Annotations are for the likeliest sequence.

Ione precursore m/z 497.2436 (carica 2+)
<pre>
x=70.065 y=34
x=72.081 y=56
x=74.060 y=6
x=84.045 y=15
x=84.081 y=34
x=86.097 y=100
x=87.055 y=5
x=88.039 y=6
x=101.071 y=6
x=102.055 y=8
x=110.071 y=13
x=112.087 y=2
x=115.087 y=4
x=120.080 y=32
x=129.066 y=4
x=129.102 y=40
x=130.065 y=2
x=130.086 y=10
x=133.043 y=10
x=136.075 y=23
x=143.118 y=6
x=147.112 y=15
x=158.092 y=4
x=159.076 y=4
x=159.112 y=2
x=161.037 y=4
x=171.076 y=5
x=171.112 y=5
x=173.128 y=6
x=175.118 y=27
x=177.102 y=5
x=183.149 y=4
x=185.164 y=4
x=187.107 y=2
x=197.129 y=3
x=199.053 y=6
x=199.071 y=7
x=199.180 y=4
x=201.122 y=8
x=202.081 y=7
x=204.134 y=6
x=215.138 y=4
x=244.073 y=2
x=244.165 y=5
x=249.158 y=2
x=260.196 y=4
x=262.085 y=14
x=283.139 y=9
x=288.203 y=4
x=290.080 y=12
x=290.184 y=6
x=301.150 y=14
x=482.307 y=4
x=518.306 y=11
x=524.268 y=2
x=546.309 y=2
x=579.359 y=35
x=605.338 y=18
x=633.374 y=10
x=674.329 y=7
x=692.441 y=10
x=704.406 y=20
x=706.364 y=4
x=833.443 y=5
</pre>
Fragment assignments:
- 175.118: y1 +R
- 518.306: y4 +PFV
- 605.338: y5 +S
- 704.406: y6 +V
- 833.443: y7 +E
- 290.080: b2 +C(cam)E
- 158.092: y1-NH3
- 133.043: a1
- 262.085: a2
- 70.065: Imm-P
- 72.081: Imm-V
- 84.045: Imm-E-H2O
- 102.055: Imm-E
- 112.087: Imm-R-NH3
- 120.080: Imm-F
Candidate: C(cam)EVSPFVR
Match probability: 99%
Elemental formula: C43H68N12O13S | Mass error: -2.3 ppm | Share of listed intensity explained: 36% | Backbone bonds with an ion: 5 of 7 | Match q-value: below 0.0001 | Measured neutral mass: 992.473 Da | Order not shown by the fragments: P5-V7

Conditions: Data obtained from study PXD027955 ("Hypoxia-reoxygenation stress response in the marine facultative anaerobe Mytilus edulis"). Derived from Mytilus edulis. Experimental condition: material: digestive gland mitochondria; extract: phosphoprotein enrichment; treatment: normoxic control. Enzymatic digestion was performed using trypsin. Mass spectrometer: Q Exactive.